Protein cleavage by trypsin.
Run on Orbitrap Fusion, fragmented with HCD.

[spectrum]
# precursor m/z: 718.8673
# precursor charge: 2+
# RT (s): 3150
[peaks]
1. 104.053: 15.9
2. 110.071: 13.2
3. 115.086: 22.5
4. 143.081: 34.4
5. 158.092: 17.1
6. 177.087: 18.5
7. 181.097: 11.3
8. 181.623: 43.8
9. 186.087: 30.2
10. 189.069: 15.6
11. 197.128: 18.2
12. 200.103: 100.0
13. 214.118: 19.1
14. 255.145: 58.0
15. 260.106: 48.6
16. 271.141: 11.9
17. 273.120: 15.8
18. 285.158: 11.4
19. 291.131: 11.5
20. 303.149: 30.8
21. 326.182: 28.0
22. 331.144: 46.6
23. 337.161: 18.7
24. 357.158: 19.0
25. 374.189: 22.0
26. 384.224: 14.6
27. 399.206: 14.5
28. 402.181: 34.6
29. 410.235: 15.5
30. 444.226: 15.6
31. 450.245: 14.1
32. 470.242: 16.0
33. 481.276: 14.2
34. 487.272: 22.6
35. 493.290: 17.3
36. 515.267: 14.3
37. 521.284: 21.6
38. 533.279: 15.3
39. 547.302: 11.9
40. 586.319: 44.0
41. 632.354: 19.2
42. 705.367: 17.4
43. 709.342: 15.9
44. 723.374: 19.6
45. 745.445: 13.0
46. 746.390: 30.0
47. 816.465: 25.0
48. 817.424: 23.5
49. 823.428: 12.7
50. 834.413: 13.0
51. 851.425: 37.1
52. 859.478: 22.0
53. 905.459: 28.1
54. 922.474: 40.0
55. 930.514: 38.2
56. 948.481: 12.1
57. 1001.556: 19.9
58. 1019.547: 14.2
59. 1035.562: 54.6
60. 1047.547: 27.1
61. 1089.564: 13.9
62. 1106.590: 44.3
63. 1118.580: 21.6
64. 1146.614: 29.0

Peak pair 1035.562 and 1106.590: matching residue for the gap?
The gap amounts to 71.028; the matching residue is alanine (A) at residue mass 71.037.

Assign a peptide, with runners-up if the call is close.
AAGMALAQHPVVNAS 99%

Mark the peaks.
  104.053 immonium M
  110.071 immonium H
  115.086 a2
  143.081 b2
  158.092 internal NA-CO
  177.087 y2
  186.087 internal NA
  189.069 internal GM
  197.128 internal PV
  200.103 b3
  214.118 internal VN
  260.106 internal AGM
  273.120 y3-H2O
  285.158 internal VNA
  291.131 y3
  303.149 a4
  331.144 b4
  337.161 internal AQH
  374.189 a5
  384.224 internal ALAQ
  402.181 b5
  450.245 internal LAQH
  481.276 internal PVVNA
  487.272 a6
  515.267 b6
  586.319 y6
  705.367 y7-H2O
  723.374 y7
  823.428 a9
  834.413 y8-NH3
  851.425 b9
  905.459 y9-NH3
  922.474 y9
  948.481 b10
  1019.547 a11
  1035.562 y10
  1047.547 b11
  1089.564 y11-NH3
  1106.590 y11
  1146.614 b12